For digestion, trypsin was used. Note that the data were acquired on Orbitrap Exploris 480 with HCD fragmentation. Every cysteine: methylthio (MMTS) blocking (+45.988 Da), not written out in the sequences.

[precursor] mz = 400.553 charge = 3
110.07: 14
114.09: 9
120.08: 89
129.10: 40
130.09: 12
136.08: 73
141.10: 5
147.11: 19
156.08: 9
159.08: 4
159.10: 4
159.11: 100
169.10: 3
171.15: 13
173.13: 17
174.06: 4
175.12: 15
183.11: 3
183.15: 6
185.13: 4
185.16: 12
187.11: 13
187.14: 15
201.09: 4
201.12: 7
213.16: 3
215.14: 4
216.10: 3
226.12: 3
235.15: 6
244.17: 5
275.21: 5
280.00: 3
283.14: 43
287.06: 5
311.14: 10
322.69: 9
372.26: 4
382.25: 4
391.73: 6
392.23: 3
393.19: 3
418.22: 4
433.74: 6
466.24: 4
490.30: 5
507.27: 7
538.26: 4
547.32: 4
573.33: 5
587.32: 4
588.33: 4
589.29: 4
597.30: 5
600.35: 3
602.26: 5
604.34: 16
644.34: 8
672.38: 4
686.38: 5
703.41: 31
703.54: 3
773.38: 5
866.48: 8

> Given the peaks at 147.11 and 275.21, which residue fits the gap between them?
Here the gap is 128.10, a match for lysine (K) with its residue mass of 128.09.

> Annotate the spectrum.
147.11: y1+ +K, 275.21: y2+ +K, 490.30: y4+ +TN, 604.34: y5+ +N, 703.41: y6+ +V, 866.48: y7+ +Y, 433.74: y7++, 507.27: y8++ +F, 187.11: b2+ +SV, 129.10: y1-H2O+, 130.09: y1-NH3+, 587.32: y5-NH3+, 686.38: y6-NH3+, 169.10: b2-H2O+, 159.11: a2+, 216.10: int. NT, 283.14: int. FY-CO, 311.14: int. FY, 120.08: imm. F, 136.08: imm. Y

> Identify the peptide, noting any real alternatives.
* SVFYVNTNKK (confidence 0.99)

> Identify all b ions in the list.
b2.

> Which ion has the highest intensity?
The signal at m/z 159.11 corresponds to a2+, namely the first 2 residues (SV), charge 1+, minus CO.

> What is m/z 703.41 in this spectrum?
That peak, m/z 703.41, is y6+: the last 6 residues (VNTNKK), charge 1+.

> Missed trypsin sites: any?
The count is 1, after K9.